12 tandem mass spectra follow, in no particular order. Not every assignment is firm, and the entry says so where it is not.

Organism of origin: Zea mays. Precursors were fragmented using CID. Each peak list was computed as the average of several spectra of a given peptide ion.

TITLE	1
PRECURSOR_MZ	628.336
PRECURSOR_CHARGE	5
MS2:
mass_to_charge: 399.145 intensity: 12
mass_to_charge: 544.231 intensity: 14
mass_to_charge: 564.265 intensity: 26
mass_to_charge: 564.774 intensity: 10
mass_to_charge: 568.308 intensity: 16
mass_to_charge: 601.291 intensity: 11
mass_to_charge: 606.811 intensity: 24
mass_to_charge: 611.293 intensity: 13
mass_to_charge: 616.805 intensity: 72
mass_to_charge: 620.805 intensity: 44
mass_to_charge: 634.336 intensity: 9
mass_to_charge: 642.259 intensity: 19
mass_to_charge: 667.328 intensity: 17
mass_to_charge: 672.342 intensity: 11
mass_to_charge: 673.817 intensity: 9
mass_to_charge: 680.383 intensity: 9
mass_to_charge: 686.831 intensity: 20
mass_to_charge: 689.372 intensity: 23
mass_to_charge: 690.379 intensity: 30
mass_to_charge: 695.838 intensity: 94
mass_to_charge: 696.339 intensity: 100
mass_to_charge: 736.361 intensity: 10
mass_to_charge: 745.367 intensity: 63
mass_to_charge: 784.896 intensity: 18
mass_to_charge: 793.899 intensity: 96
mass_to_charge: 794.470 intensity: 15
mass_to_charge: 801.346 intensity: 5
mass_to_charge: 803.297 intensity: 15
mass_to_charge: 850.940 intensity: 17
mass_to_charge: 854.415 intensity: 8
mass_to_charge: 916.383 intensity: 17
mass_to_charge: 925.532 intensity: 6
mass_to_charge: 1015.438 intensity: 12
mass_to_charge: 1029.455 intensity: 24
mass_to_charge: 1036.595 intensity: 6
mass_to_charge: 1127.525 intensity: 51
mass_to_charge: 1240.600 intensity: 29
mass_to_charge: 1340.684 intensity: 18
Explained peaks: 399.145 internal-PDAD; 544.231 internal-PVTMD; 564.265 b10^2; 564.774 b10^2 isotope; 601.291 b5; 611.293 internal-PDADIV; 616.805 y10^2; 620.805 b11^2; 667.328 y11^2; 672.342 y5-NH3; 686.831 y12-H2O^2; 689.372 y5; 695.838 y12^2; 696.339 y12^2 isotope; 736.361 y13-H2O^2; 745.367 y13^2; 784.896 y14-H2O^2; 793.899 y14^2; 1127.525 b10; 1240.600 b11
Best hit: VILC[Carbamidomethyl]DKPDADIVVLPVGTPVTMDFRPNR
Conf.: good
Molecular formula: C139H229N37O41S2; Order not fixed by the main ion series: V1-D5, K6-D10, V12-L14, P19-D23, F24-R28

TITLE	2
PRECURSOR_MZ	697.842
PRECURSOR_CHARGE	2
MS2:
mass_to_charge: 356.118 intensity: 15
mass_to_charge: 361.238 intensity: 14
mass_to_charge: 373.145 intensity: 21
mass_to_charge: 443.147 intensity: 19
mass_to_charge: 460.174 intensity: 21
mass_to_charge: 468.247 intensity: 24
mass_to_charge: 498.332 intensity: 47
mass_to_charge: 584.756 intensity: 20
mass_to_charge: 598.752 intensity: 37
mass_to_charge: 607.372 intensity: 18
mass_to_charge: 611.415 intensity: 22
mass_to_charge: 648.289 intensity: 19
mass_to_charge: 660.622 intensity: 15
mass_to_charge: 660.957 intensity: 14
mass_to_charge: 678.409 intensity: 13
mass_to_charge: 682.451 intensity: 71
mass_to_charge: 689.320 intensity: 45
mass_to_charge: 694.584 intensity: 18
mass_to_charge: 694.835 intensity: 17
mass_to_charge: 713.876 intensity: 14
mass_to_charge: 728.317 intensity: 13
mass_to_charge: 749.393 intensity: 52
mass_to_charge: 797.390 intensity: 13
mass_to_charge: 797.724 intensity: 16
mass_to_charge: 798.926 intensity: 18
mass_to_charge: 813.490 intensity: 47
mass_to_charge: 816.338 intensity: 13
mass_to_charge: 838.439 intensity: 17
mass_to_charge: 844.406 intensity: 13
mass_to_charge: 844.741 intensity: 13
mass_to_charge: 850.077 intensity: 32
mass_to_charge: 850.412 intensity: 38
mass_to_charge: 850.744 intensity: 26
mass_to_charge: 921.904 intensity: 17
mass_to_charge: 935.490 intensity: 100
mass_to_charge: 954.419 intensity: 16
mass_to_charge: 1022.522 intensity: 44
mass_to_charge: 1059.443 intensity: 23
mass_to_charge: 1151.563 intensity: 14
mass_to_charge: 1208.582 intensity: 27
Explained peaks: 361.238 y3; 373.145 b3; 460.174 b4; 468.247 y8^2; 607.372 y5; 678.409 y6; 689.320 parent-NH3^2; 838.439 y7; 935.490 y8; 1022.522 y9; 1151.563 y10; 1208.582 y11
Best hit: WGESPC[Carbamidomethyl]AFVTLK
Conf.: firm
Molecular formula: C64H95N15O18S; Order not fixed by the main ion series: F8-V9, T10-K12

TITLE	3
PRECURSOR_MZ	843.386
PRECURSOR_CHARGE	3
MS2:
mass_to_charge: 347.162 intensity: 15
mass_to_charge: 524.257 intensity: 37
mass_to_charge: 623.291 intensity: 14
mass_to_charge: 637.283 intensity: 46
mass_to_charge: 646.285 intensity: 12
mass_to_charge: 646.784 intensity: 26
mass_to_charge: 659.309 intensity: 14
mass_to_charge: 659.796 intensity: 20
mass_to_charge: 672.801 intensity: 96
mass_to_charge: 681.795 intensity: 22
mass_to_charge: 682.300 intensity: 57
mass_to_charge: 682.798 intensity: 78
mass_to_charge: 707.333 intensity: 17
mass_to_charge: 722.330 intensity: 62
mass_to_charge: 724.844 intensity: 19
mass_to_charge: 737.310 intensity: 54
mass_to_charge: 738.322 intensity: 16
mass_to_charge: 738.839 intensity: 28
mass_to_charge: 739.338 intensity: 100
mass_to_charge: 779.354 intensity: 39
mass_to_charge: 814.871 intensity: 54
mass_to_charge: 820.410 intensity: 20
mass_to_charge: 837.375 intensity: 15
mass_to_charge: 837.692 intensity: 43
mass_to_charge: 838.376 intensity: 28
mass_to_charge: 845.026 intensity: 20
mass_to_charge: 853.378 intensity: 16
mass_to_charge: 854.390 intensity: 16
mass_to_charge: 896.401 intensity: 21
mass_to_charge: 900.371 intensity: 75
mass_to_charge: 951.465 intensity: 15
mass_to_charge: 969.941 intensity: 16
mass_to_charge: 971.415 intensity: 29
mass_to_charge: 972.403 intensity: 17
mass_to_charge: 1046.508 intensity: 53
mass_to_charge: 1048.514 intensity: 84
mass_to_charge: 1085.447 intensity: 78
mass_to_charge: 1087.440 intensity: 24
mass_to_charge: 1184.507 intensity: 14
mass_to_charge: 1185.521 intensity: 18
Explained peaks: 347.162 y3; 637.283 b11^2; 672.801 b12^2; 722.330 b13^2; 737.310 y6; 738.322 y6 isotope; 779.354 b14^2; 814.871 b15^2; 837.375 parent-H2O^3; 837.692 parent-NH3^3; 896.401 b16^2; 900.371 y7; 969.941 b17^2; 971.415 y8; 972.403 y8 isotope; 1085.447 y9; 1184.507 y10; 1185.521 y10 isotope
Best hit: VLEEHGHDLNEAVNAYFNEGDR
Conf.: good
Molecular formula: C108H158N32O39; Order not fixed by the main ion series: V1-E11, N18-E19, G20-R22

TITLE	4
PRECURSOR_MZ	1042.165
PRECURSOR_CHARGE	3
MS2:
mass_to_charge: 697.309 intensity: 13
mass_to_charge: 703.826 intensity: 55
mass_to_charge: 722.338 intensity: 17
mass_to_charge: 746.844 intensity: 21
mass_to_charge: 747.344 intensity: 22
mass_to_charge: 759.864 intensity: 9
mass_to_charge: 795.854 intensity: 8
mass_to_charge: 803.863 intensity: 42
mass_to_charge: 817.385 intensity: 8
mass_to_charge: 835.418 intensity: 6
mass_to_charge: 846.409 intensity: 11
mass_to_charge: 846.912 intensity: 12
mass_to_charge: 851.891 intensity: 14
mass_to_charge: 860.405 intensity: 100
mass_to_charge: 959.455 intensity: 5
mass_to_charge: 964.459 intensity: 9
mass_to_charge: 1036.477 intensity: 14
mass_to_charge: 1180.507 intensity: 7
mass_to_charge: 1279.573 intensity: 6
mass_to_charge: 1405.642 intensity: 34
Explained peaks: 697.309 b13^2; 722.338 y8; 746.844 b14^2; 747.344 b14^2 isotope; 759.864 y16^2; 803.863 b15^2; 835.418 y9; 851.891 b16-NH3^2; 860.405 b16^2; 959.455 b18^2; 964.459 y10; 1036.477 parent-NH3^3; 1180.507 b11; 1279.573 b12; 1405.642 y15
Best hit: WLGPHGSDC[Carbamidomethyl]GIVNVNIPTN[Deamidated]GAEIGGAFGGEK
Conf.: good
Molecular formula: C136H206N38O45S; Order not fixed by the main ion series: W1-I11, P17-T18, N19-A21, G24-K31

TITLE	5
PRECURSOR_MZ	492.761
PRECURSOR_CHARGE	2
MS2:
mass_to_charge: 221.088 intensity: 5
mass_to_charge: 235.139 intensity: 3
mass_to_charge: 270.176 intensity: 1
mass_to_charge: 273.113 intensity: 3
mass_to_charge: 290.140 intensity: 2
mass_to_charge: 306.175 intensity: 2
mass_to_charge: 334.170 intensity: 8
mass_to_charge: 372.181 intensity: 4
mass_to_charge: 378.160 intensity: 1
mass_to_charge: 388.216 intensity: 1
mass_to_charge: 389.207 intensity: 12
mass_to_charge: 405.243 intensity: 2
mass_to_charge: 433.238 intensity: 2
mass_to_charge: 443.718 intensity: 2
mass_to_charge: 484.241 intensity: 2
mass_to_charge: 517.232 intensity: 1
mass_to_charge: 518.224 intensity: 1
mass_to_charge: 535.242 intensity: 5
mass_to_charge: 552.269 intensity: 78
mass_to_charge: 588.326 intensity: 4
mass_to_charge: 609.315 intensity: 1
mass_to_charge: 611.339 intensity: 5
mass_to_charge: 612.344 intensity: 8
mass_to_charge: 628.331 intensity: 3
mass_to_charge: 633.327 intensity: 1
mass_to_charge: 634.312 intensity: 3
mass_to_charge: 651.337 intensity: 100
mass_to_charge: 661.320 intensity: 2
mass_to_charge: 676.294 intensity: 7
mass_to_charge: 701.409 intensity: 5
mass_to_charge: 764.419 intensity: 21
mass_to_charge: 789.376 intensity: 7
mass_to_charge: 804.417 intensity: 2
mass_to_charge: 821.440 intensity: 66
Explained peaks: 221.088 b2; 270.176 internal-GIV; 273.113 y2-NH3; 290.140 y2; 306.175 a3; 334.170 b3; 372.181 y3-NH3; 378.160 internal-YVD; 389.207 y3; 405.243 a4; 433.238 b4; 484.241 parent-NH3^2; 535.242 y4-NH3; 552.269 y4; 633.327 y5-H2O; 634.312 y5-NH3; 651.337 y5; 764.419 y6; 804.417 y7-NH3; 821.440 y7
Best hit: YGIVYVDR
Conf.: firm
Molecular formula: C46H69N11O13; Order not fixed by the main ion series: D7-R8

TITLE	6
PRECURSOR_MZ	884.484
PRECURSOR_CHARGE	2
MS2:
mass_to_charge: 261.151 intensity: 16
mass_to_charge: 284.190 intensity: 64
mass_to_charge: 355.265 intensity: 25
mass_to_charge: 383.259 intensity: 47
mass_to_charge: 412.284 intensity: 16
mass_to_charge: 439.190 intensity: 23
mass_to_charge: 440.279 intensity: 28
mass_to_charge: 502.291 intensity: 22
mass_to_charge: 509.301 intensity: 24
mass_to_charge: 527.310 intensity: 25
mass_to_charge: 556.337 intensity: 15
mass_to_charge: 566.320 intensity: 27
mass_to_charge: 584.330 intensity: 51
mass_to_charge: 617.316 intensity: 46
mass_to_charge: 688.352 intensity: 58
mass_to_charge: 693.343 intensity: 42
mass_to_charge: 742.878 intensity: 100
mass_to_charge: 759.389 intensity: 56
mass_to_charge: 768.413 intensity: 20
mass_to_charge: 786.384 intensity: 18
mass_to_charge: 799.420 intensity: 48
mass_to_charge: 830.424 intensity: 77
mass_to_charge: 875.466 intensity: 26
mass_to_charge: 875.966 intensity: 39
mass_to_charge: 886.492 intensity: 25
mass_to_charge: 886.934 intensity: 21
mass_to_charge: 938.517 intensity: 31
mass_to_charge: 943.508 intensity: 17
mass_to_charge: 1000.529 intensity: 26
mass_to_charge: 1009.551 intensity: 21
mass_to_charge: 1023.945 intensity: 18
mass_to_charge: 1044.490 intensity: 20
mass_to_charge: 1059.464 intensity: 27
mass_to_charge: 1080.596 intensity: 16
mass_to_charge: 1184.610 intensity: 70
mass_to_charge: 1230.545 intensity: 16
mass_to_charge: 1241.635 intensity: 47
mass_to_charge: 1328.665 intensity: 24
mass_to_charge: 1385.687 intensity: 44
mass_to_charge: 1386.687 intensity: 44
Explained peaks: 261.151 y2; 284.190 b3; 355.265 a4; 383.259 b4; 412.284 a5; 440.279 b5; 502.291 y4; 509.301 b6-H2O; 527.310 b6; 556.337 a7; 566.320 b7-H2O; 584.330 b7; 617.316 y5; 688.352 y6; 693.343 y15^2; 742.878 y16^2; 759.389 y7; 768.413 b9; 799.420 y17^2; 830.424 y8; 875.466 parent-H2O^2; 875.966 parent-H2O^2 isotope; 938.517 b11; 943.508 y9; 1000.529 y10; 1009.551 b12; 1080.596 b13; 1184.610 y12; 1241.635 y13; 1328.665 y14; 1385.687 y15; 1386.687 y15 isotope
Best hit: VAIVGSGPSGLAAADQLNK
Conf.: firm
Molecular formula: C76H130N22O26; Order not fixed by the main ion series: V1-A2, P8-S9, Q16-L17, N18-K19

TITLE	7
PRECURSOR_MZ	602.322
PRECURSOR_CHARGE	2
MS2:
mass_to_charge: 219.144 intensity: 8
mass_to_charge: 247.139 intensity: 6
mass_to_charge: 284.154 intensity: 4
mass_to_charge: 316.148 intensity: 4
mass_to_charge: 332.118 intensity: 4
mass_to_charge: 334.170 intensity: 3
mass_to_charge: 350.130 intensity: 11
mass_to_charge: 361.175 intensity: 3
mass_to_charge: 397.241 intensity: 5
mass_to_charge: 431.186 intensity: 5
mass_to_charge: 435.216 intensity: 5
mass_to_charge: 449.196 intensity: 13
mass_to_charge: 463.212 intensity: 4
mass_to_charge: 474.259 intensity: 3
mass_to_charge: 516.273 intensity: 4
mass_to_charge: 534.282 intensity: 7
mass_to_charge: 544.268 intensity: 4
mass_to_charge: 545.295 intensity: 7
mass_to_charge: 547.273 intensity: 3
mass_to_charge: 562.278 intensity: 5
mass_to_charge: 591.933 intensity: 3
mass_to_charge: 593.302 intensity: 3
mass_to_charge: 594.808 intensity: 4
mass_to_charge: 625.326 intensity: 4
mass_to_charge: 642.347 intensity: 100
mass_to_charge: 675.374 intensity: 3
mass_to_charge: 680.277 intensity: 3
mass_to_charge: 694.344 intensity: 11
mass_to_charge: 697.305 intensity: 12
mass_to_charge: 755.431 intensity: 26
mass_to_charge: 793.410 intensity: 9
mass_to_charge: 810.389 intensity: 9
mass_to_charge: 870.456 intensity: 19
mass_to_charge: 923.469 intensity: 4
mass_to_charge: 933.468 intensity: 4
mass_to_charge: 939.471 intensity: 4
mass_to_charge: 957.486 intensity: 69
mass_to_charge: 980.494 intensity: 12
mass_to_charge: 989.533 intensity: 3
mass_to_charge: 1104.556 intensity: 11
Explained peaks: 219.144 a2; 247.139 b2; 316.148 internal-SDL; 332.118 internal-FSD-H2O; 334.170 b3; 350.130 internal-FSD; 361.175 y3; 431.186 b4-H2O; 449.196 b4; 463.212 internal-FSDL; 474.259 y4; 534.282 a5; 544.268 b5-H2O; 545.295 y5; 562.278 b5; 593.302 parent-H2O^2; 625.326 y6-NH3; 642.347 y6; 755.431 y7; 870.456 y8; 939.471 y9-H2O; 957.486 y9; 1104.556 y10
Best hit: VFSDLPALADR
Conf.: firm
Molecular formula: C54H86N14O17; Order not fixed by the main ion series: A9-R11

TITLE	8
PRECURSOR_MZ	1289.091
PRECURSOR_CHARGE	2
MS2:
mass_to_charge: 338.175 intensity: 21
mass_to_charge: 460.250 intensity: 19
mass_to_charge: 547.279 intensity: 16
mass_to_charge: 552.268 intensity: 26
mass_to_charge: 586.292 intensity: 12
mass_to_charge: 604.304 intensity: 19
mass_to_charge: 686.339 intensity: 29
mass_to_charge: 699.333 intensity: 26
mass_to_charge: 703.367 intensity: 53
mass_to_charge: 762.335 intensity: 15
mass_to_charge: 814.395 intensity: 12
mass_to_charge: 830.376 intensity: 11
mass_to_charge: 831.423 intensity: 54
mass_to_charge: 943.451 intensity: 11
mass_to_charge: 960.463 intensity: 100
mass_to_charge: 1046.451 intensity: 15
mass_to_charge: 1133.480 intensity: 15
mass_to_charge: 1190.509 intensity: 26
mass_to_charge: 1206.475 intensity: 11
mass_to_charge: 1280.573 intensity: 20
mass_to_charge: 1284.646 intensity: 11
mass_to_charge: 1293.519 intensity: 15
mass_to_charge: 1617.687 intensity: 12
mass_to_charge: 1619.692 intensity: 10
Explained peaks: 338.175 y2; 460.250 b4; 547.279 b5; 552.268 y4; 586.292 b6-H2O; 604.304 b6; 686.339 b7-NH3; 699.333 y5; 703.367 b7; 814.395 b8-NH3; 830.376 y6; 831.423 b8; 943.451 b9-NH3; 960.463 b9; 1046.451 y8; 1206.475 y9; 1280.573 parent-NH3^2; 1284.646 b12; 1293.519 y10; 1617.687 y13
Best hit: VVNFSGVQEPNLSC[Carbamidomethyl]SEMFDVYR
Conf.: firm
Molecular formula: C112H169N29O37S2; Order not fixed by the main ion series: V1-F4, P10-L12, S15-E16, D19-V20, Y21-R22

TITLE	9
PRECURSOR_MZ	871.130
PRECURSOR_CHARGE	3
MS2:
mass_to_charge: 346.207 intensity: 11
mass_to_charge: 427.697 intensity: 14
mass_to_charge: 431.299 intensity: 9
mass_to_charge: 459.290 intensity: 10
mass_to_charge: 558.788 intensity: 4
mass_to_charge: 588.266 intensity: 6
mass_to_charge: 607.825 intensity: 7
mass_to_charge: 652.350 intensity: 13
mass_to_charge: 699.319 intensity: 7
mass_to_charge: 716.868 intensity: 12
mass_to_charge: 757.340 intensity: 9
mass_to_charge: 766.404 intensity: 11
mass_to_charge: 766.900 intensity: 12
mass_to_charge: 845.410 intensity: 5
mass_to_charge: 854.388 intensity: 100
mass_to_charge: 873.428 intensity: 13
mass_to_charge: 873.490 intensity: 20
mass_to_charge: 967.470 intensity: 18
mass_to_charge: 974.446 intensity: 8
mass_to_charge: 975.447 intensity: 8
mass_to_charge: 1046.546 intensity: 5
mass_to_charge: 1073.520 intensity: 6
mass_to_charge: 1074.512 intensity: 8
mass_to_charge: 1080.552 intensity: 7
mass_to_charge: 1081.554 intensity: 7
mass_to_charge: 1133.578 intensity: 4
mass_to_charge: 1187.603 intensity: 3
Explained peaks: 346.207 b3; 427.697 y8^2; 431.299 a4; 459.290 b4; 588.266 internal-PNYNV; 757.340 y7; 854.388 y8; 967.470 y9; 1046.546 b9; 1080.552 y10; 1081.554 y10 isotope; 1133.578 b10
Best hit: VVFIPNYNVSVAEVLIPGSELSQH
Conf.: good
Molecular formula: C120H187N29O36; Order not fixed by the main ion series: V1-F3, P5-V9, V11-V14, G18-H24

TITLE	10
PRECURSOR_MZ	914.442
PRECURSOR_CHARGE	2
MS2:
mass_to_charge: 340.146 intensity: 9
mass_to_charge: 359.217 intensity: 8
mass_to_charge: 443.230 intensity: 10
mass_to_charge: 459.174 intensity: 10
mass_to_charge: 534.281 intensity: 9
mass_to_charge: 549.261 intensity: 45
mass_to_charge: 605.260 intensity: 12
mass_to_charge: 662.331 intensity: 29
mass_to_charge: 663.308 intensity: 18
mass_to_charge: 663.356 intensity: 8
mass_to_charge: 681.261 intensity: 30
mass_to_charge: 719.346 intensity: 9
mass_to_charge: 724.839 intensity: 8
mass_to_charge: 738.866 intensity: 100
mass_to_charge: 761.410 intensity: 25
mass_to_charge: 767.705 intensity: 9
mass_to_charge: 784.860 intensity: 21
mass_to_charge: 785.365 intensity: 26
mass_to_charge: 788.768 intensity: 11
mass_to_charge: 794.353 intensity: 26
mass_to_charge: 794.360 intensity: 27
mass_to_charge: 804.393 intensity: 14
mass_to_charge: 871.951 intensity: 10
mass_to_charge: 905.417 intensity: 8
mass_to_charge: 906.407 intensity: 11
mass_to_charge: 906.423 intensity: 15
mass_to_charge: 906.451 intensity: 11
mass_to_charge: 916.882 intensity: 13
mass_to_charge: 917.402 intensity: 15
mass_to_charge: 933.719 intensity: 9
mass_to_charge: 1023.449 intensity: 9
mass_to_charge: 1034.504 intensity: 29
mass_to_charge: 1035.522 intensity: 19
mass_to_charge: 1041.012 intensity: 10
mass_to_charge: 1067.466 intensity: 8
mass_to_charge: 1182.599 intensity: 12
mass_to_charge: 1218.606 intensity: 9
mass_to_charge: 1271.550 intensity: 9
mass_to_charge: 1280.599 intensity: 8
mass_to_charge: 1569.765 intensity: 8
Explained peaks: 443.230 internal-PTML; 549.261 y6; 662.331 y7; 681.261 b6; 738.866 y14^2; 761.410 y8; 794.360 b7; 804.393 y15^2; 905.417 parent-H2O^2; 1034.504 y10; 1035.522 y10 isotope; 1067.466 b9
Best hit: YGMPTMLSWVLGGNSSK
Conf.: good
Molecular formula: C81H126N20O24S2; Order not fixed by the main ion series: Y1-G2, P4-M6, S8-W9, G12-K17

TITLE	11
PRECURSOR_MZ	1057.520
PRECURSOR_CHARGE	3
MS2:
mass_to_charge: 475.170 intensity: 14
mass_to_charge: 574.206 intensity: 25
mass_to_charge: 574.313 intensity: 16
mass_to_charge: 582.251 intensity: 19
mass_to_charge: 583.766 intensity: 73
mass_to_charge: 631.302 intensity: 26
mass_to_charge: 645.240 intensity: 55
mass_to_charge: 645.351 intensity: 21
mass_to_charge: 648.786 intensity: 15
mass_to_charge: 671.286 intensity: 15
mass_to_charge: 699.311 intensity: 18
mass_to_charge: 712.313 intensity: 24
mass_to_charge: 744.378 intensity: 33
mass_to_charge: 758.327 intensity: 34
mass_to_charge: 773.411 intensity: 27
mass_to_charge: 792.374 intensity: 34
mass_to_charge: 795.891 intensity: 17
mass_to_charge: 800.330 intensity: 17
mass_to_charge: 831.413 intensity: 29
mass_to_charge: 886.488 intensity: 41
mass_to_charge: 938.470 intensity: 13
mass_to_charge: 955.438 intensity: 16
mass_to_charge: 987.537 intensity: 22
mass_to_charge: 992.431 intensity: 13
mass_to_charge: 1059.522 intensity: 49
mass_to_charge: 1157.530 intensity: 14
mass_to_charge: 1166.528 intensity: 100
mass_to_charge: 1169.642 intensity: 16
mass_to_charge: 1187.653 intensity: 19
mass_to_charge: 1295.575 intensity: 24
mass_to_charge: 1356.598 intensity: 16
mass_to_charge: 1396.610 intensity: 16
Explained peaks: 475.170 internal-GC[Carbamidomethyl]WA; 574.313 b5; 583.766 y11^2; 631.302 y6-NH3; 645.351 b6; 773.411 b7; 792.374 y8; 886.488 b8; 955.438 y9; 987.537 b9; 992.431 y18^2; 1166.528 y11; 1169.642 b11-H2O; 1187.653 b11; 1295.575 y12; 1396.610 y13
Best hit: YLPSLAQLTTVGC[Carbamidomethyl]WALTEPNYGSDASSLR
Conf.: good
Molecular formula: C140H216N36O46S; Order not fixed by the main ion series: Y1-L5, T10-V11, G12-L16, P19-N20, G22-R29

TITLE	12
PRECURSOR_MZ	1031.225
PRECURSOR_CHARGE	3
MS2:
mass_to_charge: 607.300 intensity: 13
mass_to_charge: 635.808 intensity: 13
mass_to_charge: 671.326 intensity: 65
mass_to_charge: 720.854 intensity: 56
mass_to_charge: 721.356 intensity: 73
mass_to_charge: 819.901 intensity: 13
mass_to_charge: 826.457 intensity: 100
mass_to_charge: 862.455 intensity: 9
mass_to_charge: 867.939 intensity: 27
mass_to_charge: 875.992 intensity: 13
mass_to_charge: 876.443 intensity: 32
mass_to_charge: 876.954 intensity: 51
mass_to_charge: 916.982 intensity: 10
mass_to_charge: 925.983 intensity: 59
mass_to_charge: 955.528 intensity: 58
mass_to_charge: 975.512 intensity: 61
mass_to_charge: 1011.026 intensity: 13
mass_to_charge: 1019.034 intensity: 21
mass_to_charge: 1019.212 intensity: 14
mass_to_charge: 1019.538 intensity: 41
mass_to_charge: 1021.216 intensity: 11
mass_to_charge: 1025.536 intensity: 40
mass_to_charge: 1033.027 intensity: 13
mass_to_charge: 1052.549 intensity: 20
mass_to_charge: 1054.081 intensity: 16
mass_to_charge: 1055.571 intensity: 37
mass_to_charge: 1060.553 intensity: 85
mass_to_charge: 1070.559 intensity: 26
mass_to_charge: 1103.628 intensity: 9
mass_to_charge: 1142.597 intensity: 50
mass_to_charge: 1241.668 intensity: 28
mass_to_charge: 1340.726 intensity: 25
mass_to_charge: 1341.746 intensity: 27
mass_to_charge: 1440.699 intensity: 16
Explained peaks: 607.300 b11^2; 635.808 b12^2; 671.326 b13^2; 720.854 b14^2; 721.356 b14^2 isotope; 819.901 b16^2; 826.457 y16^2; 867.939 b17-NH3^2; 875.992 y17^2; 876.443 b17^2; 876.954 b17^2 isotope; 916.982 b18-H2O^2; 925.983 b18^2; 975.512 b19^2; 1019.034 b20^2; 1019.538 b20^2 isotope; 1025.536 parent-NH3^3; 1055.571 y10; 1060.553 b21-H2O^2; 1142.597 y11; 1241.668 y12; 1340.726 y13; 1341.746 y13 isotope; 1440.699 b14
Best hit: YGHN[Deamidated]GLMLVQVGAVPTIVVSTPQAAEAVLR
Conf.: fair
Other candidates: YGHNGLMLVQ[Deamidated]VGAVPTIVVSTPQAAEAVLR - speculative
The peaks do not settle the modification site.
Protein: 3-hydroxyindolin-2-one monooxygenase (CYP71C1, Q43250); Location: 87-116